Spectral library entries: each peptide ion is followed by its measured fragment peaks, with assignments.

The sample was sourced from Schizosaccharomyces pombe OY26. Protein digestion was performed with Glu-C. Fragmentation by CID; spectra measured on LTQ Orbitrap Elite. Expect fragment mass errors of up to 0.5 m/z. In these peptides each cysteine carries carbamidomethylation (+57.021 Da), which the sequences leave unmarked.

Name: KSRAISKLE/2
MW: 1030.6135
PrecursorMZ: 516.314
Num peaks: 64
207.08 23
216.03 33 b2
261.01 113 y2
329.12 20
368.58 43
369.59 24
372.34 24
376.97 25
377.73 86
378.69 30
386.27 200 b7++
387.02 38
389.18 39 y3
402.13 26
403.27 23
404.54 20
411.09 22
411.80 34
416.24 33
419.09 24
420.28 86
421.16 84
422.48 46
424.50 56
425.35 232 b4-H2O
428.94 232
433.95 999 b8-H2O++
435.00 34
441.31 29
442.09 53
442.91 922 b8++
449.59 26
451.60 155
452.63 32
455.06 21
467.64 20
471.80 82
476.23 61 y4
477.34 22 y4 M+1
480.05 36
481.08 40
484.45 33
485.28 52
486.43 21
488.36 25
489.22 31
489.90 27
528.29 38 a5
539.26 22 b5-NH3
556.33 82 b5
608.30 36
625.33 56 b6-H2O
626.36 39
643.33 75
644.42 37
660.46 58
669.44 50
670.45 21
754.44 57 b7-NH3
755.29 19 b7-NH3 M+1
756.47 34
771.42 227 b7
772.42 79 b7 M+1
903.53 48 y8
P(correct): 99%

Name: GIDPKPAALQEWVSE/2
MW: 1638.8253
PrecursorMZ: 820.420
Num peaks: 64
341.35 21
427.16 23
444.20 22
465.28 34
502.53 20
509.65 24
511.22 18 b5
520.21 33 y4
525.26 21
526.22 25
543.41 25
547.15 24
552.21 22
561.15 81 b11++
569.32 18
578.34 79
579.63 22
580.35 61 a6
595.74 34
604.47 37
610.43 21
618.75 22
631.25 26 y5-H2O
639.79 40
645.41 27
647.01 24
649.42 24 y5
654.07 156 b12++
662.06 18
669.13 28
678.00 999 y12++
679.22 55
689.71 46
693.38 99
694.51 81
697.79 26
703.14 35
703.83 282 b13++
706.47 49
713.51 20
720.89 32
735.59 41
747.17 146 b14++
750.47 48 b8
777.33 33 y6
778.71 22
835.46 56 a9
863.46 107 b9
864.66 42
895.39 65
896.39 21
950.74 25
991.58 84 b10
992.61 46 b10 M+1
1021.67 36
1080.52 18
1120.60 188 b11
1121.62 94 b11 M+1
1129.56 46 y10
1130.78 22
1306.70 78 b12
1307.73 56 b12 M+1
1405.72 47 b13
1406.74 52
P(correct): 99%